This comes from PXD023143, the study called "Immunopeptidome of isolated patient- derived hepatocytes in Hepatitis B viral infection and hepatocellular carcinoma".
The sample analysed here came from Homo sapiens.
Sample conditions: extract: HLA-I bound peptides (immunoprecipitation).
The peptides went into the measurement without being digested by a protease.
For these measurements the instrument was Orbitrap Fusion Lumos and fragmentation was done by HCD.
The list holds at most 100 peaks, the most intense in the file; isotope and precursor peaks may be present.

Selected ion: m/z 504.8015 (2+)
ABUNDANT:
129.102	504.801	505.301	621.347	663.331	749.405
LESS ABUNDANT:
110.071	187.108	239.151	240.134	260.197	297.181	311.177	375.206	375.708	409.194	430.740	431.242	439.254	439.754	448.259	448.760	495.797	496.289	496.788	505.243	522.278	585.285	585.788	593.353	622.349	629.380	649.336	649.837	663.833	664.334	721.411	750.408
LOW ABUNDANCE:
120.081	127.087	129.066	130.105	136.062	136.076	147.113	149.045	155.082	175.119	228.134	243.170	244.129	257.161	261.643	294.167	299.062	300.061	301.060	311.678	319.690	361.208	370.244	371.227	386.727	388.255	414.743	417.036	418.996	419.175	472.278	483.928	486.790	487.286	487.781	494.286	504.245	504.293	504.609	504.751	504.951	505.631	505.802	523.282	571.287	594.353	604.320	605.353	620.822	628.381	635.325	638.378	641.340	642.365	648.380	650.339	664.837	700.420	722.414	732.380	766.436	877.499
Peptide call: HRDIVQKL, firm
Elemental formula: C44H77N15O12
Intensity explained: 60%
Bond coverage: 6 of 7
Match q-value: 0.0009
Source protein: Scaffold protein ILK (ILK, Q13418)
Species: Homo sapiens
Neutral mass: 1007.588 Da
Assigned peaks: Imm-H (110.07) | internal VQ (228.13) | y(2)-NH3 (243.17) | internal QK (257.16) | y(2) (260.20) | b(4)^2+ (261.64) | b(2) (294.17) | b(5)^2+ (311.18) | b(5)^2+ iso1 (311.68) | y(3)-H2O (370.24) | y(3)-NH3 (371.23) | b(6)^2+ (375.21) | b(6)^2+ iso1 (375.71) | y(3) (388.26) | b(3) (409.19) | b(7)-NH3^2+ (430.74) | b(7)-NH3^2+ iso1 (431.24) | b(7)^2+ (439.25) | b(7)^2+ iso1 (439.75) | a(4) (494.29) | prec-H2O^2+ (495.80) | prec-NH3^2+ (496.29) | prec-NH3^2+ iso1 (496.79) | prec^2+ (504.80) | prec^2+ iso1 (505.30) | prec^2+ iso2 (505.80) | b(4) (522.28) | b(4) iso1 (523.28) | a(5) (593.35) | a(5) iso1 (594.35) | b(5)-NH3 (604.32) | b(5) (621.35) | b(5) iso1 (622.35) | a(6) (721.41) | a(6) iso1 (722.41) | b(6)-NH3 (732.38) | b(6) (749.41) | b(6) iso1 (750.41) | b(7) (877.50)